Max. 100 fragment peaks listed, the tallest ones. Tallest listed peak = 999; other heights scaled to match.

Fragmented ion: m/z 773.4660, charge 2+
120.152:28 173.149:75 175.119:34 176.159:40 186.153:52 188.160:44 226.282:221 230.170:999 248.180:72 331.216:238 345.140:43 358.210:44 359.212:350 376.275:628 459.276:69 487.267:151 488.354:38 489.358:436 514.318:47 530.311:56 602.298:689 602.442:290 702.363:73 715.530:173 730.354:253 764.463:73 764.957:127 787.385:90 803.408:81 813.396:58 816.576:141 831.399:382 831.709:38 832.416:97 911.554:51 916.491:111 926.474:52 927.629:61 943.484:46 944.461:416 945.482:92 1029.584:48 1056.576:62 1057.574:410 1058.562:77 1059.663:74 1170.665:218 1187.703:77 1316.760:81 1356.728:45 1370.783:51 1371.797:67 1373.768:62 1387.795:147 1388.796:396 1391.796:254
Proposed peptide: [TMT6plex]-EQDQTLLLK[TMT6plex]
Confidence: 0.99
Close rivals: none
Elemental formula: C63[13C]8H122N14[15N]2O21 | Monoisotopic mass: 1544.9180 Da | Explained intensity: 67% | Bonds covered: 8 of 8 | Protein: CLIP-associating protein 1 (CLASP1, Q7Z460) | Residues: 109-117 | Taxon: Homo sapiens | Order not shown by the fragments: none
Peak labels: y_1 (376.275), y_2 (489.358), y_3 (602.442), y_4 (715.530), y_5 (816.576), y_7 (1059.663), y_8 (1187.703), b_1 (359.212), b_2 (487.267), b_3 (602.298), b_4 (730.354), b_5 (831.399), b_7 (1057.574), b_8 (1170.665), b_5-H2O (813.396), b_6-H2O (926.474), a_1 (331.216), a_2 (459.276), a_4 (702.363), a_5 (803.408), a_7 (1029.584), precursor-H2O^2 (764.463), precursor-NH3^2 (764.957), DQT internal (345.140), whole tag (230.170)

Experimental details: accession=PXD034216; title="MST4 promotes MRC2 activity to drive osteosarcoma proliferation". This one is from Homo sapiens. Sample details: strain: SaOS-2; material: osteosarcoma cells; tmt mix: MST4 overexpression and empty vector control, three replicates each. The peptides result from digestion with trypsin. Setup: Orbitrap Fusion, HCD.